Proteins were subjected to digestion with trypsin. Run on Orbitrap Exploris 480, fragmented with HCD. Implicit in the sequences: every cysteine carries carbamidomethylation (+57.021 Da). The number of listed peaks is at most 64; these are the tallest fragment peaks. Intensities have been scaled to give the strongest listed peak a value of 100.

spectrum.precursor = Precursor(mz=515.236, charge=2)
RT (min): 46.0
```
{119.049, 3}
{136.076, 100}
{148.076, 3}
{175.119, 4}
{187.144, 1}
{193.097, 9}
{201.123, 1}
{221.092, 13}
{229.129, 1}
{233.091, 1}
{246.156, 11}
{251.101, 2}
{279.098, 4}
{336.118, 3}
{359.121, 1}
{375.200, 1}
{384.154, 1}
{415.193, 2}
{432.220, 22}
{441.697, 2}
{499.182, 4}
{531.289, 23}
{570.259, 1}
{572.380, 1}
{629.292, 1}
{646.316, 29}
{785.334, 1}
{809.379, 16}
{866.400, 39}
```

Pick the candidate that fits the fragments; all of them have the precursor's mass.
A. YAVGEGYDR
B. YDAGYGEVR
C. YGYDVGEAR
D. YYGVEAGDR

Which one? C, YGYDVGEAR. A count of matched b and y ions gives 2 for A, 3 for B, 11 for C and 4 for D.

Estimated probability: 0.99
Peak labels:
175.119  y1 +R
246.156  y2 +A
375.200  y3 +E
432.220  y4 +G
531.289  y5 +V
646.316  y6 +D
809.379  y7 +Y
866.400  y8 +G
221.092  b2 +YG
384.154  b3 +Y
499.182  b4 +D
229.129  y2-NH3
415.193  y4-NH3
629.292  y6-NH3
193.097  a2
251.101  internal YD-CO
279.098  internal YD
336.118  internal GYD
136.076  imm Y